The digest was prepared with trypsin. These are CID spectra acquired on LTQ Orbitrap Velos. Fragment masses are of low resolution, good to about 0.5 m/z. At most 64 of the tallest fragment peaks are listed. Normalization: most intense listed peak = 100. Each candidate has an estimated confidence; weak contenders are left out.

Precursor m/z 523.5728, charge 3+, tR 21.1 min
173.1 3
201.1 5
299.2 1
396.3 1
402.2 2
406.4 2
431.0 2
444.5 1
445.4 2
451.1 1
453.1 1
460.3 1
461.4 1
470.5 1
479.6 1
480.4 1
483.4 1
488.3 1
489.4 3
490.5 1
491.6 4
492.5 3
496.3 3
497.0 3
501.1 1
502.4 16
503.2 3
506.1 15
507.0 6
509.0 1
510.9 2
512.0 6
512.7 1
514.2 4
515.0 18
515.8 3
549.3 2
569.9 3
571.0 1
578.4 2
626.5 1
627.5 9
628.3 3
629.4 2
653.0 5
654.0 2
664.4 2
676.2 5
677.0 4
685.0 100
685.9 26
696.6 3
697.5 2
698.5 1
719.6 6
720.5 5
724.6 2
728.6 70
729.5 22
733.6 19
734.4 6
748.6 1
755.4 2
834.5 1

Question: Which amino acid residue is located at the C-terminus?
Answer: It is arginine (R).

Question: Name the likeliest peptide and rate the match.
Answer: LSDDKAQM[Oxidation]DM[Oxidation]INR, probability 99%

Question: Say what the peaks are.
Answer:
ion	m/z
y11^2	685.0
y12^2	728.6
y8^2	506.1
y10^2	627.5
b2	201.1
y9^2	569.9
a2	173.1
b9^2	510.9
y6^2	406.4
y4	549.3

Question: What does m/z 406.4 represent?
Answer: The ion at m/z 406.4 is y6^2, corresponding to the last 6 residues (MDMINR), charge 2+.

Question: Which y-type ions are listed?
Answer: y4, y6, y8, y9, y10, y11 and y12.